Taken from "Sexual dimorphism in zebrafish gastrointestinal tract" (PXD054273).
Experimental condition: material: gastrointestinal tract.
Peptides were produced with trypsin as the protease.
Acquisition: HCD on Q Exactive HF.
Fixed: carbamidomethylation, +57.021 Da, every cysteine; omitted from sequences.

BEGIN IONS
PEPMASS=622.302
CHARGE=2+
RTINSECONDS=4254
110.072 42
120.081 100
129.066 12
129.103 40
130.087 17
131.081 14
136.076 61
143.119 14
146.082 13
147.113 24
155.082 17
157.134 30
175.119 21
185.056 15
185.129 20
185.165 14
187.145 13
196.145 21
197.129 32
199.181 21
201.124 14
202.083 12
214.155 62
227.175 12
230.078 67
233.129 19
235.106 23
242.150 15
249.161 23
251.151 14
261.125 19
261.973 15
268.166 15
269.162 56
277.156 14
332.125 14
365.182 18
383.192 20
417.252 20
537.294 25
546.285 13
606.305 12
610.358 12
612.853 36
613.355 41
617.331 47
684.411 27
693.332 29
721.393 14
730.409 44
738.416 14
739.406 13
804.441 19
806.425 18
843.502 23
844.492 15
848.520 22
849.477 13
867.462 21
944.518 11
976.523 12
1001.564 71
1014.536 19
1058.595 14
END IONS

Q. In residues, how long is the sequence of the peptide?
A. Peptide length = 10 residues.

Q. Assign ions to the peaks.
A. y2 +HL = 269.16, y5 +EVI = 610.36, y6 +Q = 738.42, y7 +E = 867.46, y8 +F = 1014.54, b2 +DN = 230.08, y2-H2O = 251.15, y6-NH3 = 721.39, a2 = 202.08, immonium H = 110.07, immonium F = 120.08

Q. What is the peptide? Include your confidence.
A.
1. DNFEQEVIHL (prob. 99%)

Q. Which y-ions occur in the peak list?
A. y2, y5, y6, y7 and y8.

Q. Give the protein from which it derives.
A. Phospholipid scramblase (plscr3a, A2BEN3), residues 82 to 91.

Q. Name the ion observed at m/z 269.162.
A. m/z: 269.162 | Ion: y2 | Description: the last 2 residues (HL), charge 1+